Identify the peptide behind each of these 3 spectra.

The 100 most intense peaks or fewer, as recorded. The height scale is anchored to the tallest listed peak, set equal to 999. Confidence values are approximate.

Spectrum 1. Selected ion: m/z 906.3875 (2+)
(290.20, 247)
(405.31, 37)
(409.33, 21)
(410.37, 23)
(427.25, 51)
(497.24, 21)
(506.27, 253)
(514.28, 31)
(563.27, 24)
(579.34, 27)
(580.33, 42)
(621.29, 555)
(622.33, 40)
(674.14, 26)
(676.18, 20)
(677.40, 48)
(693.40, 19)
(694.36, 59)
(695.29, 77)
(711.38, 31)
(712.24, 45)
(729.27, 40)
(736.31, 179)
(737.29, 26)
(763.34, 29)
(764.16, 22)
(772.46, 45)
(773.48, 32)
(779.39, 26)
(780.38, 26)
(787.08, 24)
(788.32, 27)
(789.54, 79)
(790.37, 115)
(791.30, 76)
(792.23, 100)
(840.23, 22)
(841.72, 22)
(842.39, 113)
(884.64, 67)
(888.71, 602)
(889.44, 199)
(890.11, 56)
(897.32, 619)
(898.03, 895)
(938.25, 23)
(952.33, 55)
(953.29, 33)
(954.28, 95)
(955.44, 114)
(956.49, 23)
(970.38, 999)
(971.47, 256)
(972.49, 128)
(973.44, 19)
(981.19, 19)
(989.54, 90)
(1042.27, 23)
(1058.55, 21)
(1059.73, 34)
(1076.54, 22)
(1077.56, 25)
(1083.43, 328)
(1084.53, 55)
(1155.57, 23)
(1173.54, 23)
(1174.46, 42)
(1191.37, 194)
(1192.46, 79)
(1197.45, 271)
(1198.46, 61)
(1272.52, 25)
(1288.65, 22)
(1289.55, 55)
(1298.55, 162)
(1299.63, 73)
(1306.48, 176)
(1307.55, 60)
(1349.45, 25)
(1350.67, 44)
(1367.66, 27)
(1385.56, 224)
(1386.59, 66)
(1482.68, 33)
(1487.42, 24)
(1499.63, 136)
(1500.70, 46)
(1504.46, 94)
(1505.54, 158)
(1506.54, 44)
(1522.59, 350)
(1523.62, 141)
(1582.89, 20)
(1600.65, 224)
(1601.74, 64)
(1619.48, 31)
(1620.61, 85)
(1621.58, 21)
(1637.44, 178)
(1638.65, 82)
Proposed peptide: PNTNSTNLFSDDTDDR - 99%
Share of listed intensity explained: 60% | Backbone bonds with an ion: 12 of 15 | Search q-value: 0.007 | Neutral mass: 1810.760 Da | Order not shown by the fragments: P1-N2, T13-D14, D15-R16
Matched peaks: 290.20 -> y(2), 427.25 -> b(4), 497.24 -> b(5)-NH3, 506.27 -> y(4), 514.28 -> b(5), 621.29 -> y(5), 622.33 -> y(5) isotope, 711.38 -> b(7)-H2O, 712.24 -> b(7)-NH3, 729.27 -> b(7), 736.31 -> y(6), 737.29 -> y(6) isotope, 842.39 -> b(8), 897.32 -> precursor-H2O(2+), 952.33 -> y(8)-H2O, 970.38 -> y(8), 989.54 -> b(9), 1058.55 -> b(10)-H2O, 1076.54 -> b(10), 1083.43 -> y(9), 1084.53 -> y(9) isotope, 1173.54 -> b(11)-H2O, 1174.46 -> b(11)-NH3, 1191.37 -> b(11), 1192.46 -> b(11) isotope, 1197.45 -> y(10), 1198.46 -> y(10) isotope, 1289.55 -> b(12)-NH3, 1298.55 -> y(11), 1299.63 -> y(11) isotope, 1306.48 -> b(12), 1307.55 -> b(12) isotope, 1385.56 -> y(12), 1386.59 -> y(12) isotope, 1499.63 -> y(13), 1500.70 -> y(13) isotope, 1505.54 -> b(14)-NH3, 1506.54 -> b(14)-NH3 isotope, 1522.59 -> b(14), 1523.62 -> b(14) isotope, 1600.65 -> y(14), 1601.74 -> y(14) isotope, 1620.61 -> b(15)-NH3, 1621.58 -> b(15)-NH3 isotope

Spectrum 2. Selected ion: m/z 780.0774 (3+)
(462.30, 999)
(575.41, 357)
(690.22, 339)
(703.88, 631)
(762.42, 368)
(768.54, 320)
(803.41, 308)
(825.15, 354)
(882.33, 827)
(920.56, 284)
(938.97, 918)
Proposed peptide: ALNAEGPDIDIILAEIDLPM(ox)AK - 90%
Share of listed intensity explained: 94% | Backbone bonds with an ion: 6 of 21 | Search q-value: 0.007 | Neutral mass: 2337.210 Da | Order not shown by the fragments: A1-E5, G6-A14, P19-K22
Matched peaks: 462.30 -> y(4), 575.41 -> y(5), 690.22 -> y(6), 703.88 -> b(14)(2+), 768.54 -> b(15)(2+) or b(8), 803.41 -> y(7), 825.15 -> b(16)(2+), 882.33 -> b(17)(2+), 920.56 -> y(17)(2+), 938.97 -> b(18)(2+)

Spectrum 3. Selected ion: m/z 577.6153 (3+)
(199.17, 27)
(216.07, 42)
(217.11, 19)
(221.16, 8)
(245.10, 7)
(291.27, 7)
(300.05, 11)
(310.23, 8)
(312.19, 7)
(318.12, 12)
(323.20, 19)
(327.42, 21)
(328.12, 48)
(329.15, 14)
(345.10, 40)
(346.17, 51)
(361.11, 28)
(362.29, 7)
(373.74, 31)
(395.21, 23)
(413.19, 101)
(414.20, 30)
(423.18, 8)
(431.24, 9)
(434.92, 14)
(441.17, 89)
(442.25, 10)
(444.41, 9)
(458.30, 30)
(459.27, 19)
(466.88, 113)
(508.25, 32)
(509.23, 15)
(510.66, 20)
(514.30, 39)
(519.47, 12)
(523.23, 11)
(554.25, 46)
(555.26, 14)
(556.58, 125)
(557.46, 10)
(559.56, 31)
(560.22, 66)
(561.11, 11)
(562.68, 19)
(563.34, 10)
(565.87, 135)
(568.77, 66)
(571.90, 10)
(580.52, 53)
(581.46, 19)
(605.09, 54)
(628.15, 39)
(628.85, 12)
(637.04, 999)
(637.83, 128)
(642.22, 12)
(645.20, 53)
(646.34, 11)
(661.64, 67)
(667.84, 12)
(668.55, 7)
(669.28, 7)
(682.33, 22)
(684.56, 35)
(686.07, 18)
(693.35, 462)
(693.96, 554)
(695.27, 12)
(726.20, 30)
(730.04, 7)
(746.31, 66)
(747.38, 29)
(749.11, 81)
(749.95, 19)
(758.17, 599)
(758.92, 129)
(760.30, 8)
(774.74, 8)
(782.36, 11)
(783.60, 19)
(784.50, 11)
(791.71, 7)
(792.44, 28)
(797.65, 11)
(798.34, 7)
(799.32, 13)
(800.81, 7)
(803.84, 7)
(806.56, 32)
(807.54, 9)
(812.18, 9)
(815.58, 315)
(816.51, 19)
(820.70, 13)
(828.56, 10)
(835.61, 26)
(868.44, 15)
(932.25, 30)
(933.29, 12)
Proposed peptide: TN(deam)ELLNLWTHM(ox)WR - 90%
Share of listed intensity explained: 56% | Backbone bonds with an ion: 10 of 12 | Neutral mass: 1729.824 Da | Order not shown by the fragments: N6-L7, W12-R13
Matched peaks: 328.12 -> b(3)-H2O, 346.17 -> b(3), 361.11 -> y(2), 362.29 -> y(2) isotope, 373.74 -> y(5)(2+), 441.17 -> b(4)-H2O, 442.25 -> b(4)-H2O isotope, 466.88 -> y(6)(2+), 508.25 -> y(3), 509.23 -> y(3) isotope, 554.25 -> b(5)-H2O, 555.26 -> b(5)-H2O isotope, 580.52 -> y(8)(2+), 637.04 -> y(9)(2+), 645.20 -> y(4), 646.34 -> y(4) isotope, 693.35 -> y(10)(2+), 746.31 -> y(5), 747.38 -> y(5) isotope, 749.11 -> y(11)-H2O(2+), 758.17 -> y(11)(2+), 815.58 -> y(12)(2+), 932.25 -> y(6), 933.29 -> y(6) isotope

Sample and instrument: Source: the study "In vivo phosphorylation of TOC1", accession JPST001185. Biological source: Arabidopsis thaliana. Myc-tagged TOC1 N-terminus transiently expressed in tobacco leaves, anti-Myc immunoprecipitation, SDS-PAGE, in-gel digestion of bands, LC-MS/MS on LTQ Orbitrap for phosphosite identification. Enzyme: trypsin. Data were collected on LTQ Orbitrap. Fragment m/z values are accurate only to about 0.5.